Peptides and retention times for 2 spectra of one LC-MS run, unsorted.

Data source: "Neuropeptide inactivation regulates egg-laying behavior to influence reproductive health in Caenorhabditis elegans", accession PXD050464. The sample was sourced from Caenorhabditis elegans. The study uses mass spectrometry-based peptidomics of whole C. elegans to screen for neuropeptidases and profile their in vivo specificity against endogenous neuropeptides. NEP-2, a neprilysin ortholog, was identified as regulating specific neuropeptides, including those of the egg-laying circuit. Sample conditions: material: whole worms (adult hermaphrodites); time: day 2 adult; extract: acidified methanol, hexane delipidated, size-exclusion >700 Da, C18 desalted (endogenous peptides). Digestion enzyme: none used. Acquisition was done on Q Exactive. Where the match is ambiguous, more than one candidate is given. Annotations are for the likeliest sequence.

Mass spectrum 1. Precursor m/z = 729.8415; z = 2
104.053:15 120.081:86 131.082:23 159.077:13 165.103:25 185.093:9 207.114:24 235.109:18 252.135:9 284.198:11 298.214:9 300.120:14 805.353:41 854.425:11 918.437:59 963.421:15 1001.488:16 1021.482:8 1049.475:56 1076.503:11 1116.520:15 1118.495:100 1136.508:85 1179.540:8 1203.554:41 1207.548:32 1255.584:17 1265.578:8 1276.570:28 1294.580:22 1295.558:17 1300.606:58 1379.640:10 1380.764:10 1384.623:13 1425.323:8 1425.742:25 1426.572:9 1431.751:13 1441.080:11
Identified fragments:
m/z 104.053: imm. M
m/z 120.081: imm. F
m/z 131.082: a2
m/z 159.077: b2
m/z 165.103: y1
m/z 185.093: internal PS
m/z 207.114: internal FS-CO
m/z 235.109: internal FS
m/z 252.135: y2
m/z 300.120: internal PSD
m/z 854.425: y7
m/z 963.421: b9
m/z 1001.488: y8
m/z 1076.503: b10
m/z 1116.520: y9
m/z 1203.554: y10
m/z 1207.548: b11
m/z 1276.570: b12-H2O
m/z 1294.580: b12
m/z 1300.606: y11
Possible sequences:
  SAPSDFSRDIMSF-(amid): 0.99
Recorded at 59.0 min

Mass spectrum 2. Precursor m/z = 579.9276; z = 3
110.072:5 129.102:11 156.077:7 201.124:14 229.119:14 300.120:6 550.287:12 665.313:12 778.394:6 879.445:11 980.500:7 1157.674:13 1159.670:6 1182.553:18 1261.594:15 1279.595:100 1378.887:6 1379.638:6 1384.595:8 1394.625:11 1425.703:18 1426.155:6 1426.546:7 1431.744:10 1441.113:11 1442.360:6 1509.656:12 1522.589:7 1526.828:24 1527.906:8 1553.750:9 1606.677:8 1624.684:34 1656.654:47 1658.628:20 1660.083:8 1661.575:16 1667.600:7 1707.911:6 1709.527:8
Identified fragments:
m/z 110.072: imm. H
m/z 156.077: y1
m/z 201.124: a2
m/z 229.119: b2
m/z 300.120: internal DPS
m/z 550.287: y4
m/z 665.313: y5
m/z 778.394: y6
m/z 879.445: y7
m/z 980.500: y8
m/z 1182.553: y10
m/z 1261.594: y11-H2O
m/z 1279.595: y11
m/z 1394.625: y12
m/z 1509.656: y13
m/z 1606.677: y14-H2O
m/z 1624.684: y14
Possible sequences:
  IDDDPSDTTIDHTRH: 0.99
Recorded at 15.1 min